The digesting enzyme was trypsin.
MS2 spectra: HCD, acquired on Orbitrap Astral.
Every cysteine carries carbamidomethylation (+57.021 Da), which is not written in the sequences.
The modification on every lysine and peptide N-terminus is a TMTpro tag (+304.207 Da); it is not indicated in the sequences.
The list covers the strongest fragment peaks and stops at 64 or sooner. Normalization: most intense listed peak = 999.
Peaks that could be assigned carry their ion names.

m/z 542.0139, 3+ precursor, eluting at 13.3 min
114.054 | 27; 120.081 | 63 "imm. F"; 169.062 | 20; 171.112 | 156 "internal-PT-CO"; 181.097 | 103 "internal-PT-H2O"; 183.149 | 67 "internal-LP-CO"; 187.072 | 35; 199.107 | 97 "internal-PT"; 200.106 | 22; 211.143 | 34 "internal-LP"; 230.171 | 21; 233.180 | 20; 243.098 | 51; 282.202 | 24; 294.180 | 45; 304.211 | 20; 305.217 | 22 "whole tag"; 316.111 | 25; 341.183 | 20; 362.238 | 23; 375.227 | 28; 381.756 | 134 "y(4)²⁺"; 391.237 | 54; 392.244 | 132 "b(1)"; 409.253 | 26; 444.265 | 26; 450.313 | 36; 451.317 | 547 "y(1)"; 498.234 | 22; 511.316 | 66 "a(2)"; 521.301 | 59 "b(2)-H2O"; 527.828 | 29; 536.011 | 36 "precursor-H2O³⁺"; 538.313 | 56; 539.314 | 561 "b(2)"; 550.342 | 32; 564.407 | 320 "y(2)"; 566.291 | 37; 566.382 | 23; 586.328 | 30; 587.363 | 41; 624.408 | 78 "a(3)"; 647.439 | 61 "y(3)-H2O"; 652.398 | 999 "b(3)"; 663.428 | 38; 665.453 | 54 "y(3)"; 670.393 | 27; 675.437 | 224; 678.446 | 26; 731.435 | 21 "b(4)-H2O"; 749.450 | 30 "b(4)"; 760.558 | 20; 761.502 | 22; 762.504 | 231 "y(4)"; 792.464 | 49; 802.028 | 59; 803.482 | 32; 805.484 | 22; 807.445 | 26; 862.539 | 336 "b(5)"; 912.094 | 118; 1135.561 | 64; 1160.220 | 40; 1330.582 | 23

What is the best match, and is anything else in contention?
1. SFLPLPTIK | 99%

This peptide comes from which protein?
Basement membrane-specific heparan sulfate proteoglycan core protein (HSPG2, P98160), residues 3672 to 3680.

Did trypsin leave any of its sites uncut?
Zero.